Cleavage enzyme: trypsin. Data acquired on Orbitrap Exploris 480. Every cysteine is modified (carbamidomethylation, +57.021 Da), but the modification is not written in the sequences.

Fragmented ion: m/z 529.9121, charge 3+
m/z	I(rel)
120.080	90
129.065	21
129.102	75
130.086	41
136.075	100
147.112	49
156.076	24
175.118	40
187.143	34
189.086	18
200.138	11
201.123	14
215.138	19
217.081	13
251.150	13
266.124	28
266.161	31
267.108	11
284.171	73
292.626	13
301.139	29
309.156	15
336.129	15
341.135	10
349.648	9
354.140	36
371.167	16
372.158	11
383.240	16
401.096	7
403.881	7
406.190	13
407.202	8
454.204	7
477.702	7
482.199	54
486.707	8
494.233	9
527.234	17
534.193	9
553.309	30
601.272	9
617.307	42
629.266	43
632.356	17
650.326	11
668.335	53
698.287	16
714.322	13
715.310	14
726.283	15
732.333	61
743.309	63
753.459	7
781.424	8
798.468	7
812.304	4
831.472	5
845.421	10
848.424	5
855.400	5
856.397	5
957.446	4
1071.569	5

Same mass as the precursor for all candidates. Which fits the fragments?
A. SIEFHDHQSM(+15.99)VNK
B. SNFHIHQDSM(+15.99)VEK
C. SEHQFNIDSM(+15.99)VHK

Choose C, SEHQFNIDSM(+15.99)VHK. The b and y ion matches total 2 for A, 1 for B and 14 for C.

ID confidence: 0.99
Assigned peaks:
120.080	Imm-F
129.102	y1-H2O
130.086	y1-NH3
147.112	y1
189.086	a2
217.081	b2
266.124	HQ internal
266.161	y2-H2O
267.108	EH internal
284.171	y2
309.156	y5(2+)
336.129	b3-H2O
354.140	b3
372.158	b6(2+)
383.240	y3
454.204	a4
477.702	b8-NH3(2+)
482.199	b4
527.234	HQFN internal
553.309	y5-CH4SO
601.272	a5
617.307	y5
629.266	b5
668.335	y6-CH4SO
714.322	y6-H2O
715.310	y6-NH3
726.283	b6-NH3
732.333	y6
743.309	b6
781.424	y7-CH4SO
845.421	y7
856.397	b7